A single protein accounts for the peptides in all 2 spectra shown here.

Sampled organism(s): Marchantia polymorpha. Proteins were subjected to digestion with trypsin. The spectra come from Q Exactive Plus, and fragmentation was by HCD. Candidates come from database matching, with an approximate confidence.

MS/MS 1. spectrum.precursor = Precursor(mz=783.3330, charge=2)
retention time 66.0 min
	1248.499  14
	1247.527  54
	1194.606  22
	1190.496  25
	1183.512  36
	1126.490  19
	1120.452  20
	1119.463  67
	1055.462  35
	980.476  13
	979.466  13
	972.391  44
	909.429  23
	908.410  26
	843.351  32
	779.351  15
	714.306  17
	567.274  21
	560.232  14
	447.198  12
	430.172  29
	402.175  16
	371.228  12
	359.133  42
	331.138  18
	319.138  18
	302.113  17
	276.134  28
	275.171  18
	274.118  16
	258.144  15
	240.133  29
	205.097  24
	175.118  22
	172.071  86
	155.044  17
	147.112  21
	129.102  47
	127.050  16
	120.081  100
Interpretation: GNFGAFEEM(+15.99)YEQK - near certain
Fragment annotation:
mz,ion
120.081,immonium F
129.102,y1-H2O
147.112,y1
155.044,b2-NH3
172.071,b2
205.097,internal FG
258.144,y2-NH3
275.171,y2
276.134,internal FGA
302.113,b3-NH3
319.138,b3
359.133,b4-NH3
430.172,b5-NH3
447.198,b5
560.232,y8²⁺
567.274,y4
714.306,y5
779.351,y6-CH4SO
843.351,y6
972.391,y7
1055.462,y8-CH4SO
1119.463,y8
1190.496,y9
1247.527,y10

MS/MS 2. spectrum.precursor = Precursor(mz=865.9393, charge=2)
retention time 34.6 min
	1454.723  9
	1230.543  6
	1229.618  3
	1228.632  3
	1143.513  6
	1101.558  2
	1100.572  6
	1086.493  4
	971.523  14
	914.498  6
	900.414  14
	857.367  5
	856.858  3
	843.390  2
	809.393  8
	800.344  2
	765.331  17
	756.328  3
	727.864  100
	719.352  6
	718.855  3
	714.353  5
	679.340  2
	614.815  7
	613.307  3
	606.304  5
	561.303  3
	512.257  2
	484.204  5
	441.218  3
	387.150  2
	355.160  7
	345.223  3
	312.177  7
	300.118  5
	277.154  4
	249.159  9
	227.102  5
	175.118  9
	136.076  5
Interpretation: LYPEQEGPSKQEAVR - near certain
Fragment annotation:
mz,ion
136.076,immonium Y
175.118,y1
227.102,internal PE
249.159,a2
277.154,b2
345.223,y3
355.160,internal PEQ
387.150,internal EQE
484.204,internal PEQE
606.304,y11-NH3²⁺
614.815,y11²⁺
679.340,y12²⁺
718.855,y13-H2O²⁺
719.352,y13-NH3²⁺
727.864,y13²⁺
800.344,b7-NH3
809.393,y14²⁺
914.498,y8
971.523,y9
1100.572,y10
1228.632,y11
1454.723,y13
Apparently also in the isolation window: GGSPSDSGWGETTAEHR, charge 2, m/z 865.87; its peaks: y2 312.177, y3 441.218, y4 512.257, y5 613.307, y6 714.353, y7 843.390, y8 900.414, y9 1086.493, y10 1143.513, y11 1230.543

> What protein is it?
ABC transporter domain-containing protein (AXG93_4343s1270, A0A176VU79).

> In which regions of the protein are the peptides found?
GNFGAFEEMYEQK (406-418), LYPEQEGPSKQEAVR (593-607).

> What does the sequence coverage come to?
Coverage by residue: 28 of 725 (4%).